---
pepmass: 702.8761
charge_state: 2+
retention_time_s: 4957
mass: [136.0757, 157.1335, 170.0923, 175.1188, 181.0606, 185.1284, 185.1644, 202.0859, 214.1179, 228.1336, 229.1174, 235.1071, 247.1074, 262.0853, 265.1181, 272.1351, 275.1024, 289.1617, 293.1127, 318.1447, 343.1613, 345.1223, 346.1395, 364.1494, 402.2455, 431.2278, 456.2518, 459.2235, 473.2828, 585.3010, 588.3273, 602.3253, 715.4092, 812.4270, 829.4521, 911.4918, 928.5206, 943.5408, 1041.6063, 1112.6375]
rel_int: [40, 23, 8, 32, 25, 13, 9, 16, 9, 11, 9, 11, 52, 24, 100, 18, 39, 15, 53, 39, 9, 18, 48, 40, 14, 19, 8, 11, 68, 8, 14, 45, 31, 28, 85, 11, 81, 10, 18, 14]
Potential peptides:
1) EYAIVNLEALNR - almost certain, 99%
Molecular formula: C62H101N17O20
Calculated monoisotopic mass: 1403.7409 Da
Error: -2.3 ppm
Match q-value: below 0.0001
Protein: Large ribosomal subunit protein uL15 (rplO, A0A0B6AQF7)
Protein positions: 73-84
Taxon: Priestia megaterium
Precursor neutral mass: 1403.738 Da
Annotated peaks: 136.0757 Y immonium, 157.1335 AI-CO internal, 175.1188 y1, 185.1284 AI internal, 214.1179 VN internal, 228.1336 NL internal, 235.1071 YA internal, 265.1181 a2, 272.1351 y2-NH3, 275.1024 b2-H2O, 289.1617 y2, 293.1127 b2, 346.1395 b3-H2O, 364.1494 b3, 402.2455 y3, 456.2518 y4-NH3, 459.2235 b4-H2O, 473.2828 y4, 585.3010 y5-NH3, 602.3253 y5, 715.4092 y6, 812.4270 y7-NH3, 829.4521 y7, 911.4918 y8-NH3, 928.5206 y8, 1041.6063 y9, 1112.6375 y10

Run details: The sample is from Priestia megaterium NBRC 15308 = ATCC 14581. Sample conditions: strain: NBRC 15308 (ATCC 14581). Protein digestion was performed with trypsin. Acquisition instrument: Q Exactive.